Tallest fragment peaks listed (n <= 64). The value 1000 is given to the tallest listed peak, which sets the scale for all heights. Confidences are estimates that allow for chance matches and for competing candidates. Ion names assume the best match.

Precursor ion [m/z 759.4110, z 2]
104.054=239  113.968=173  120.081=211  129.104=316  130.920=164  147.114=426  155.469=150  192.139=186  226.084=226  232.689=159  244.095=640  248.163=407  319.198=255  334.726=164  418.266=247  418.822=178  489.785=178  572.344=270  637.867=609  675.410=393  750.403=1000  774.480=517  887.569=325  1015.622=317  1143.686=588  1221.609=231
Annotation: 750.403 (prec-H2O²⁺); 244.095 (b2); 637.867 (y12²⁺); 1143.686 (y11); 774.480 (y7); 147.114 (y1); 248.163 (y2); 675.410 (y6); 887.569 (y8); 1015.622 (y9); 129.104 (y1-H2O); 572.344 (y11²⁺); 319.198 (y3); 418.266 (y4); 104.054 (immonium M); 226.084 (b2-H2O)
Peptide call: ENMGAQLVKEVATK (prob. 99%)
Monoisotopic mass: 1516.7919 Da
Mass error: +10.2 ppm
Share of listed intensity explained: 79%
Observed mass: 1516.807 Da
Peptide ends: one end was not made by the enzyme

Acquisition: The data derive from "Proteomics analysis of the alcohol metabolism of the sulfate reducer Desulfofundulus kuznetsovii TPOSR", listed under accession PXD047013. The sample was obtained from Desulfofundulus sp. TPOSR. The sample: strain: TPOSR (DSM 110707); genome: GCF_011393055.1; material: cells; treatment: methanol (20 mM) as electron donor; time: mid-exponential phase. The proteins were cleaved with trypsin. Mass spectrometer Orbitrap Exploris 480, fragmentation HCD.